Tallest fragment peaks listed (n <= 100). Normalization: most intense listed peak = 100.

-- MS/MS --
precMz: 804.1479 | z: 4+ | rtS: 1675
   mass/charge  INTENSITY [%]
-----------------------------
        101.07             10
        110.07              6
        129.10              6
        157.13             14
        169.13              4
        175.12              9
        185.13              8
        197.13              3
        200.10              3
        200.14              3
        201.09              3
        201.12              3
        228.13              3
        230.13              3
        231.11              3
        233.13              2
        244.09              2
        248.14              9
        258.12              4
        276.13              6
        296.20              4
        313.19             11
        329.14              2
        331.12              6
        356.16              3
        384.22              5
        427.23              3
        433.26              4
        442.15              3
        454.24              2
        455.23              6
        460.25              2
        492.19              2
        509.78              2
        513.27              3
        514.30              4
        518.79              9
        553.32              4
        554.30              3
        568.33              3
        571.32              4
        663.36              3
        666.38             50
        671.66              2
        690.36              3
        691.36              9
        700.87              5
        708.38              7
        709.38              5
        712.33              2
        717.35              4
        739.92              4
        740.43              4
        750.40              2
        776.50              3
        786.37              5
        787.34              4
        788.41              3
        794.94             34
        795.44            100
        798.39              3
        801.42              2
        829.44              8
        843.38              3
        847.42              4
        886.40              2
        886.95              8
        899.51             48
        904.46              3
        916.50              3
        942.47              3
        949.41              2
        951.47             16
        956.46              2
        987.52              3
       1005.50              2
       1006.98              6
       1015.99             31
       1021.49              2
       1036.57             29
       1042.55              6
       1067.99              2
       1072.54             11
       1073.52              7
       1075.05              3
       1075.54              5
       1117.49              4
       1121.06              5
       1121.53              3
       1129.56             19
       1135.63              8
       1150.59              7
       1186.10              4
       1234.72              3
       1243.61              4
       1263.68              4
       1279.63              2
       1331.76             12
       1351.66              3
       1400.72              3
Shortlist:
1. AIQAESGADINIEEDGTVHIYAAKQEGLDR: 99%
Modified residues: none
Calculated mass: 3212.5586 Da
Cleavages seen: 21 of 29
Taxon: Akkermansia muciniphila
Measured neutral mass: 3212.562 Da
Stretches of unproven order: A1-I2, S6-A8, G16-T17, A23-K24, Q25-E26, G27-D29
Peak annotations: 175.12 (y1); 460.25 (y4); 717.35 (y6); 916.50 (y8); 987.52 (y9); 1150.59 (y10); 1263.68 (y11); 1400.72 (y12); 700.87 (y12²⁺); 750.40 (y13²⁺); 829.44 (y15²⁺); 886.95 (y16²⁺); 951.47 (y17²⁺); 1015.99 (y18²⁺); 1072.54 (y19²⁺); 1129.56 (y20²⁺); 1186.10 (y21²⁺); 1243.61 (y22²⁺); 185.13 (b2); 313.19 (b3); 384.22 (b4); 513.27 (b5); 843.38 (b9); 956.46 (b10); 942.47 (y17-H2O²⁺); 1006.98 (y18-H2O²⁺); 1121.06 (y20-NH3²⁺); 157.13 (a2); 244.09 (internal-GAD); 331.12 (internal-SGAD); 101.07 (immonium Q); 110.07 (immonium H)

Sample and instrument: Organism: Akkermansia muciniphila ATCC BAA-835. The sample: strain: MucT (ATCC BAA-835); material: cells; medium: basal medium; treatment: vehicle control; time: 21 h. Proteolysis was carried out with trypsin. The spectra come from Orbitrap Exploris 480, and fragmentation was by HCD.